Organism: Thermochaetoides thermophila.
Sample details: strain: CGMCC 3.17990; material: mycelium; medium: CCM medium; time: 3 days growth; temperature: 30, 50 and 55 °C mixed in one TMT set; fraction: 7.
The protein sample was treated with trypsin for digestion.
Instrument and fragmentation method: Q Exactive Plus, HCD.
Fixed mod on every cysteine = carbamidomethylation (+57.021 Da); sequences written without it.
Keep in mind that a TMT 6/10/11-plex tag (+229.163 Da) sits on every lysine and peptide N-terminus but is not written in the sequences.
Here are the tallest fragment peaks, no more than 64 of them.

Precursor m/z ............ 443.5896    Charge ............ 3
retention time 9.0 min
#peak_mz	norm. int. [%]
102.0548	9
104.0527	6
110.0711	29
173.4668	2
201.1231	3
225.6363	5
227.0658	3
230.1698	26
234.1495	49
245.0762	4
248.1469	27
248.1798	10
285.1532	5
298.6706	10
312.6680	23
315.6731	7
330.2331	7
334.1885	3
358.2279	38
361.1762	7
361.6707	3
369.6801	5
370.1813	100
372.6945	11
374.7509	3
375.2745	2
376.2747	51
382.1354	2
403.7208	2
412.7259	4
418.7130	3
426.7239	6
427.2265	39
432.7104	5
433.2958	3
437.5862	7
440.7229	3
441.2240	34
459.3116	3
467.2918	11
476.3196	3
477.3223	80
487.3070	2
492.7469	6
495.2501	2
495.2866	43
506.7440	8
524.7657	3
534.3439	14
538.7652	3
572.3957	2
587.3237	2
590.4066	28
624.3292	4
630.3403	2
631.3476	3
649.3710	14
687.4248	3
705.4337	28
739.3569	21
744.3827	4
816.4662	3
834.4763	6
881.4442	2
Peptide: QHEDLTK (confidence 99%)
Modified residues: only the fixed ones; Elemental formula: C52[13C]8H99N13[15N]2O18; Error: -2.4 ppm; Bonds covered: 6 of 6; Protein match: Uncharacterized protein (CTHT_0043130, G0SAQ6); Residues: 704-710; Species: Chaetomium thermophilum; Measured neutral mass: 1327.747 Da
Peaks accounted for: imm E at 102.0548 | imm H at 110.0711 | internal ED-H2O at 227.0658 | cleaved tag at 230.1698 | internal ED at 245.0762 | b2²⁺ at 248.1469 | b3²⁺ at 312.6680 | a1 at 330.2331 | b1 at 358.2279 | b4-H2O²⁺ at 361.1762 | b4-NH3²⁺ at 361.6707 | b4²⁺ at 370.1813 | y1 at 376.2747 | internal HED at 382.1354 | b5²⁺ at 426.7239 | precursor-H2O³⁺ at 437.5862 | y2-H2O at 459.3116 | a2 at 467.2918 | y2 at 477.3223 | b2 at 495.2866 | y3-H2O at 572.3957 | y3 at 590.4066 | b3 at 624.3292 | y4-H2O at 687.4248 | y4 at 705.4337 | b4 at 739.3569 | y5-H2O at 816.4662 | y5 at 834.4763